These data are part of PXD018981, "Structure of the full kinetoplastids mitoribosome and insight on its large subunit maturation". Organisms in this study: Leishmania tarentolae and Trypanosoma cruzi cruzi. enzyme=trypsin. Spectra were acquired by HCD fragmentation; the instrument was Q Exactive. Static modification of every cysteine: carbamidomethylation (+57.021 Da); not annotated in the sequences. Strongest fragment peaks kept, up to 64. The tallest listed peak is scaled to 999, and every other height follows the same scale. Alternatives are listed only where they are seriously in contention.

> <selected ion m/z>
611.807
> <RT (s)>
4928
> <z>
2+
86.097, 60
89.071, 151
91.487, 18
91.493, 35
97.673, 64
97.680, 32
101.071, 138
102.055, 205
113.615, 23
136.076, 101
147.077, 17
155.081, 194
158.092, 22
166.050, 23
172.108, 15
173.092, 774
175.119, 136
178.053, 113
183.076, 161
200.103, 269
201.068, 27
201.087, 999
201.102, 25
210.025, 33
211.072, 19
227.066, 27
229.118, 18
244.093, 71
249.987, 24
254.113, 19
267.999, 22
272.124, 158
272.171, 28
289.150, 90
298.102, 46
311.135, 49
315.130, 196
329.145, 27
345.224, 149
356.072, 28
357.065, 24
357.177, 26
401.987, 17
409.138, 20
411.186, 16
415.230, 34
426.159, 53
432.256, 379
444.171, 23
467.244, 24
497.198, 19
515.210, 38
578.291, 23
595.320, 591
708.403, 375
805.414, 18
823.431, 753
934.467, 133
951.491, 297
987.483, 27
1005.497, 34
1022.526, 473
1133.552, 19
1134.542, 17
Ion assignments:
175.119  y1
345.224  y3
432.256  y4
595.320  y5
708.403  y6
823.431  y7
951.491  y8
1022.526  y9
201.087  b2
272.124  b3
515.210  b5
158.092  y1-NH3
415.230  y4-NH3
578.291  y5-NH3
805.414  y7-H2O
934.467  y8-NH3
467.244  y8-H2O^2
1005.497  y9-NH3
1133.552  y10-H2O
1134.542  y10-NH3
183.076  b2-H2O
254.113  b3-H2O
497.198  b5-H2O
173.092  a2
172.108  internal-AQ-CO
200.103  internal-AQ
229.118  internal-DL
244.093  internal-QD
311.135  internal-EAQ-H2O
315.130  internal-AQD
329.145  internal-EAQ
357.177  internal-QDL
444.171  internal-EAQD
86.097  immonium L/I
101.071  immonium Q
102.055  immonium E
136.076  immonium Y
Interpretation: AEAQDLYSGLR
Est. probability: 0.99
Monoisotopic mass: 1221.5990 Da
Intensity explained: 85%
Backbone bonds with an ion: 8 of 10
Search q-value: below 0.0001
From protein: Uncharacterized protein (LtaPh_3001100, A0A640KMV1)
Taxon: Leishmania tarentolae